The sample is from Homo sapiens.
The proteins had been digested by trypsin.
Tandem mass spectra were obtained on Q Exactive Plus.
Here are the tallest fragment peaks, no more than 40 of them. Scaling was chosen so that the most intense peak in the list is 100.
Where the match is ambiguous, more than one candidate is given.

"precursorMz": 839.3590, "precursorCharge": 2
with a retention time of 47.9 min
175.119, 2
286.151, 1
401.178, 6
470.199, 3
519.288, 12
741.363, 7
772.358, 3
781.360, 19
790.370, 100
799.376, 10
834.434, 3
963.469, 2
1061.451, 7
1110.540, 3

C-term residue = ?
Arginine, i.e. R.

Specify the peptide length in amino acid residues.
It has 14 residues.

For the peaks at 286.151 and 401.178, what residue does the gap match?
The residue matching the gap of 115.027 is aspartate (D), residue mass 115.027.

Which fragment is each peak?
- p-98^2, 790.370
- y5, 519.288
- b9-98, 1061.451
- b3, 401.178
- b4-98, 470.199
- y10, 1110.540
- y8, 834.434
- y1, 175.119
- y9, 963.469
- b2, 286.151

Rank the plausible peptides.
REDS[+79.9663]FESLDSLGSR
Estimated confidence: 99%
Next best: none close

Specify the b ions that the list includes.
b2 and b3.

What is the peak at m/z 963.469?
m/z 963.469 is y9: the last 9 residues (ESLDSLGSR), charge 1+.